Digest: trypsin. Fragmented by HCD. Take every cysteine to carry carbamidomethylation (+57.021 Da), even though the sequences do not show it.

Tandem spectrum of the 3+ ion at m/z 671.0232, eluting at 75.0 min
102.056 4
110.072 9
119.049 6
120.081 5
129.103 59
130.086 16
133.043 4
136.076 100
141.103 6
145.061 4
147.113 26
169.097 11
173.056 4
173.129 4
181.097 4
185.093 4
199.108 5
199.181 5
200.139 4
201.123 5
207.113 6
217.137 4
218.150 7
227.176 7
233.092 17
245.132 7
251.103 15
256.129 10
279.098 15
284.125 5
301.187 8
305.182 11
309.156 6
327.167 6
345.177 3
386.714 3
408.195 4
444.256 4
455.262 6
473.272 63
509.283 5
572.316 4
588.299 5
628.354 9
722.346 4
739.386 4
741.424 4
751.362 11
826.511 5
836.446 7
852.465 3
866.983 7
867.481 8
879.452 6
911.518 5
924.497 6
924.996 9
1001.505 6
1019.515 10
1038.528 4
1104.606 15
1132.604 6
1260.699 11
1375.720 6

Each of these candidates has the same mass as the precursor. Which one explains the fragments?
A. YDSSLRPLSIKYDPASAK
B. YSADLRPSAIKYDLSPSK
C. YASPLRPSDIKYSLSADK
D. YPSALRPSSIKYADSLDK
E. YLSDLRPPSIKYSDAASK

The answer is YDSSLRPLSIKYDPASAK, option A.

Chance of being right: 0.99
Marked peaks:
  147.113 y1 +K
  218.150 y2 +A
  305.182 y3 +S
  473.272 y5 +PA
  588.299 y6 +D
  751.362 y7 +Y
  879.452 y8 +K
  866.983 y16^2
  924.497 y17^2 +D
  279.098 b2 +YD
  722.346 b6
  1019.515 b9 +PLS
  1132.604 b10 +I
  1260.699 b11 +K
  129.103 y1-H2O
  130.086 y1-NH3
  200.139 y2-H2O
  201.123 y2-NH3
  455.262 y5-H2O
  1001.505 b9-H2O
  251.103 a2
  1104.606 a10
  141.103 int(PA-CO)
  169.097 int(PA)
  256.129 int(PAS)
  284.125 int(DPA)
  327.167 int(PASA)
  444.256 int(SSLR)
  136.076 Imm-Y
  867.481 y16^2+i
  924.996 y17^2+i